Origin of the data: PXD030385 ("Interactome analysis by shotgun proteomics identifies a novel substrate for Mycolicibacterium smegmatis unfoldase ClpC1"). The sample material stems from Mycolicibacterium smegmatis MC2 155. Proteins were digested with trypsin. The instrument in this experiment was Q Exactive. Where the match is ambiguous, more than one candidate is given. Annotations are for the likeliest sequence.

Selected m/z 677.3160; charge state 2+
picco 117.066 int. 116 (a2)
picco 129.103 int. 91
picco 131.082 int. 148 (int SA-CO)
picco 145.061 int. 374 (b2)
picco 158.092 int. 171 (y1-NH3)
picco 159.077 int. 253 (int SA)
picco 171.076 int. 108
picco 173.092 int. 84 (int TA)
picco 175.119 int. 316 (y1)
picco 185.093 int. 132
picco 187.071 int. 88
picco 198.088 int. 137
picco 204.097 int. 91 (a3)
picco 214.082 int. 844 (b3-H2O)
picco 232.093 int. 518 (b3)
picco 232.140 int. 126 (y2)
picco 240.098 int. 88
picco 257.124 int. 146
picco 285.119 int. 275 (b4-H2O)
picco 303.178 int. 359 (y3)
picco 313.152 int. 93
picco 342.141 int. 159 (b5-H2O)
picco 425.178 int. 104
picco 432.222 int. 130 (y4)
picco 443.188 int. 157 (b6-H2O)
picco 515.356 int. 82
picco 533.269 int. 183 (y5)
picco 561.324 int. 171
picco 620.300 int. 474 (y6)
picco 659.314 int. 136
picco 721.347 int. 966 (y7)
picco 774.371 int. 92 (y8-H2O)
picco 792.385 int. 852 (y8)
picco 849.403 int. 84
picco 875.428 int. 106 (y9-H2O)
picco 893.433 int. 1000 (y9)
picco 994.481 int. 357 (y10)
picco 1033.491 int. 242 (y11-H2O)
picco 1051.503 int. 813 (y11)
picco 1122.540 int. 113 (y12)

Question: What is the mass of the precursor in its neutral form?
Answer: 1352.617 Da. Working: subtract the proton mass 1.00728 from the m/z, then multiply by 2.

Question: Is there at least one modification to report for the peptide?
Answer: No, none to report.

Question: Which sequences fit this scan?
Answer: {"SGSAGTTATSTEAGR": "99%"}

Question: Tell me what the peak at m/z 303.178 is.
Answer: m/z 303.178 is assigned as y3, that is, the last 3 residues (AGR), charge 1+.

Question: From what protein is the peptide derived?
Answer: Small ribosomal subunit protein uS3 (rpsC, A0QSD7), residues 237 to 251.

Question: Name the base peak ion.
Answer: m/z 893.433 is identified as y9, representing the last 9 residues (TATSTEAGR), charge 1+.